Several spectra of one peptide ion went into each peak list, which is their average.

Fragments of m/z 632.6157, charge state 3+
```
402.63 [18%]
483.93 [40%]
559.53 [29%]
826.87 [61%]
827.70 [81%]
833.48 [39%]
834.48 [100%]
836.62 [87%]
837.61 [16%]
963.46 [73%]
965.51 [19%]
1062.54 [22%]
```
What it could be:
* KNC(cam)LC(cam)GVMVTAS(ph)HNPK, tentative
* KNC(cam)LC(cam)GVMVT(ph)ASHNPK, speculative
Peaks accounted for (best match): 834.48 [y7] | 827.70 [y14^2+] | 963.46 [b8] | 1062.54 [b9] | 826.87 [b14^2+] | 483.93 [y9-98^2+]

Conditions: Sample organism: Plasmodium falciparum. The technique used to fragment the peptides was CID. Low-resolution MS/MS; allow 0.5 m/z on fragment masses.